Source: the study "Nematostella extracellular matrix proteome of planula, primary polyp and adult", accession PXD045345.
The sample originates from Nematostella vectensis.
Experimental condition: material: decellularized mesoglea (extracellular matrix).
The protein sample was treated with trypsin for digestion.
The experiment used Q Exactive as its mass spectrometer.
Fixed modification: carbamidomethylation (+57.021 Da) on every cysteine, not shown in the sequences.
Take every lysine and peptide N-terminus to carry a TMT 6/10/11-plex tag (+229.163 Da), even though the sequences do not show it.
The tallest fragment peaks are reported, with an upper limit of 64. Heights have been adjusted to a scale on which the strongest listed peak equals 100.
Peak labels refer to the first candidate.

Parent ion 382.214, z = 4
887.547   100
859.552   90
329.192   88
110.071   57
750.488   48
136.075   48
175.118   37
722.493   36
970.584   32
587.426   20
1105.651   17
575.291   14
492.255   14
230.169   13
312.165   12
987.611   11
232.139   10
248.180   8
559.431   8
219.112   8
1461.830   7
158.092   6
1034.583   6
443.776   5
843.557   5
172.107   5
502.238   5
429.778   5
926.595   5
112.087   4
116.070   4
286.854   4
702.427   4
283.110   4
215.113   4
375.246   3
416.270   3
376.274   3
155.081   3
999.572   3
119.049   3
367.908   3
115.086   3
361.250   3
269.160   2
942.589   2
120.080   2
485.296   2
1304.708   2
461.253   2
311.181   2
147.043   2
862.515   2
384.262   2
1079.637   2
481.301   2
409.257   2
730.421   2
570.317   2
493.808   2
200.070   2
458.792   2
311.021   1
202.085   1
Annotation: 887.547 [b3+], 859.552 [a3+], 329.192 [y3+], 110.071 [imm. H], 750.488 [b2+], 136.075 [imm. Y], 175.118 [y1+], 722.493 [a2+], 970.584 [b4-CH4SO+], 587.426 [b1+], 575.291 [y5-CH4SO+], 492.255 [y4+], 230.169 [tag ion], 312.165 [y3-NH3+], 232.139 [y2+], 559.431 [a1+], 158.092 [y1-NH3+], 1034.583 [b4+], 112.087 [imm. R-NH3], 215.113 [y2-NH3+], 155.081 [internal PG], 311.181 [y3-H2O+]
Proposed peptides:
1. KYHM(ox)YPGR (very strong)
Mods: oxidation on M4 | Share of listed intensity explained: 81% | Backbone bonds with an ion: 7 of 7 | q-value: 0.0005 | Protein: Integrin alpha-2 domain-containing protein (NEMVEDRAFT_v1g238305, A7RHH6) | Organism: Nematostella vectensis | Measured neutral mass: 1524.827 Da